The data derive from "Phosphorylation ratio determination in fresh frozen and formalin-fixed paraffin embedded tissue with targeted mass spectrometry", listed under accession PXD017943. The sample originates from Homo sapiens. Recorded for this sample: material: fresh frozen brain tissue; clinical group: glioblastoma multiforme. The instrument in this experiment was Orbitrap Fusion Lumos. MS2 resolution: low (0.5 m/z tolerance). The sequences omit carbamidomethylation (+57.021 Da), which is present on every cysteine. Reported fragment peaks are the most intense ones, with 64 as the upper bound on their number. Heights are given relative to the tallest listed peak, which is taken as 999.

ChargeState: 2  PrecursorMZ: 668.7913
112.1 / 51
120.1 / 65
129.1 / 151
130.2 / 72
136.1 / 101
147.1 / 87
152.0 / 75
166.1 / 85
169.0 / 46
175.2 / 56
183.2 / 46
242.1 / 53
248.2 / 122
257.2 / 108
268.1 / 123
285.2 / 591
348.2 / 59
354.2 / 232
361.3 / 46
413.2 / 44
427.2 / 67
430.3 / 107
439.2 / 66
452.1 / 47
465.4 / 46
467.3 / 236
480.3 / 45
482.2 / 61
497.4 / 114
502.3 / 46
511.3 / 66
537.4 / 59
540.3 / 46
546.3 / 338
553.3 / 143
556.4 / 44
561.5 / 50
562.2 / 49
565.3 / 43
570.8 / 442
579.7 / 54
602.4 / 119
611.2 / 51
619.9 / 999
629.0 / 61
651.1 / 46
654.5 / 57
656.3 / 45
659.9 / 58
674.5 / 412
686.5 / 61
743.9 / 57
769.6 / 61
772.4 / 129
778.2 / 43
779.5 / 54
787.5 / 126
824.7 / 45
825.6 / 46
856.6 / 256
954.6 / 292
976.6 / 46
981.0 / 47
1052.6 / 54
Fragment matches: 147.1: y1; 248.2: y2; 361.3: y3; 772.4: y6; 1052.6: y8; 285.2: b2; 452.1: b3; 565.3: b4; 129.1: y1-H2O; 430.3: y4-H3PO4; 511.3: y4-NH3; 674.5: y6-H3PO4; 787.5: y7-H3PO4; 954.6: y8-H3PO4; 546.3: y9-H3PO4++; 268.1: b2-NH3; 354.2: b3-H3PO4; 467.3: b4-H3PO4; 257.2: a2; 619.9: p-H3PO4++; 659.9: p-H2O++
Leading candidate: FHS[Phospho]LPFS[Phospho]LTK
Confidence: 0.98
Precursor mass error: +1.1 ppm
Matched intensity: 58%
Backbone bonds with an ion: 6 of 9
Protein: Ubiquitin carboxyl-terminal hydrolase CYLD (CYLD, Q9NQC7)
Location: 416-425